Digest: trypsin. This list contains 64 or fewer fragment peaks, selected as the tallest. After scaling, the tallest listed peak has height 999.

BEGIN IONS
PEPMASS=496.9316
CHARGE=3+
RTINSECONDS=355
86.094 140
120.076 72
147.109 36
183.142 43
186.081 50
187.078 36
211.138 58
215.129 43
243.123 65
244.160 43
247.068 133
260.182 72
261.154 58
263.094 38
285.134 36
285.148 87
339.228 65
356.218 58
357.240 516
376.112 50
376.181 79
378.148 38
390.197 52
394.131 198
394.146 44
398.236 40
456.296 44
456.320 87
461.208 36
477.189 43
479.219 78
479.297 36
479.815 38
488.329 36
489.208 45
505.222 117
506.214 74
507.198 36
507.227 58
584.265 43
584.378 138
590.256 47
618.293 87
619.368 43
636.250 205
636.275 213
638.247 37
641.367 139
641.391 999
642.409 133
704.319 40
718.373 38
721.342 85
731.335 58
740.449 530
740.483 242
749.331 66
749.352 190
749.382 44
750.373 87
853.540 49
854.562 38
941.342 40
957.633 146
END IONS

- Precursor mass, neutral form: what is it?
  1487.773 Da, from (m/z − 1.00728) × 3.

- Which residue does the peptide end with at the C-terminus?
  That is lysine (K).

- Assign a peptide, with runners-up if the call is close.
  1. MDFLEIVGQVPLK: 99%

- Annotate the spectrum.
  86.094 [immonium L/I], 356.218 [int(LEI)], 394.146 [b3], 456.320 [y4], 489.208 [b4-H2O], 507.227 [b4], 584.378 [y5], 636.275 [b5], 641.391 [y6], 731.335 [b6-H2O], 749.352 [b6], 853.540 [y8]

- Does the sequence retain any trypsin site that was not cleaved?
  No missed cleavages.

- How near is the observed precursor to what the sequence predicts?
  Using the theoretical m/z of 496.9425, one obtains an error of -22.0 ppm.

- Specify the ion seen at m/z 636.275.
  You are looking at b5 at m/z 636.275, which corresponds to the first 5 residues (MDFLE), charge 1+.

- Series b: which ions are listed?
  b3, b4, b5 and b6.